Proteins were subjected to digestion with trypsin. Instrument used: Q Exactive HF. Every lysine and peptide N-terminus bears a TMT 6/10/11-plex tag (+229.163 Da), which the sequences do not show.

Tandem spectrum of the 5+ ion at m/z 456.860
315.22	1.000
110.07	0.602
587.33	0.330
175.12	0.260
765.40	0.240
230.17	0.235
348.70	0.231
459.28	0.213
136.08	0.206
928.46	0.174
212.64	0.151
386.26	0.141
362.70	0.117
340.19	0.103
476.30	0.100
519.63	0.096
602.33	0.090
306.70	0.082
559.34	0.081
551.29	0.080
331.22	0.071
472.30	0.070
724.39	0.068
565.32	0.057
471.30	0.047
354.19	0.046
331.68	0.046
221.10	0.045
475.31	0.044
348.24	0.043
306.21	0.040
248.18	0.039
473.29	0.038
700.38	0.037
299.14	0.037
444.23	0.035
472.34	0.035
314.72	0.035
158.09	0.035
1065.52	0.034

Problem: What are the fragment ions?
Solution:
| m/z | ion |
|---|---|
| 110.07 | imm(H) |
| 136.08 | imm(Y) |
| 158.09 | y1-17 |
| 175.12 | y1 |
| 230.17 | whole tag |
| 306.70 | y3-17^2 |
| 315.22 | y3^2 |
| 331.22 | b1 |
| 354.19 | b4-17^2 |
| 362.70 | b4^2 |
| 444.23 | b5^2 |
| 459.28 | b2 |
| 473.29 | KD internal |
| 519.63 | y8^3 |
| 551.29 | b9^3 |
| 559.34 | a3 |
| 565.32 | y9^3 |
| 587.33 | b3 |
| 602.33 | EKD internal |
| 724.39 | b4 |
| 765.40 | YEKD internal |

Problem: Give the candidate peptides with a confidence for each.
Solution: TQQHYYEKDPKR - 99%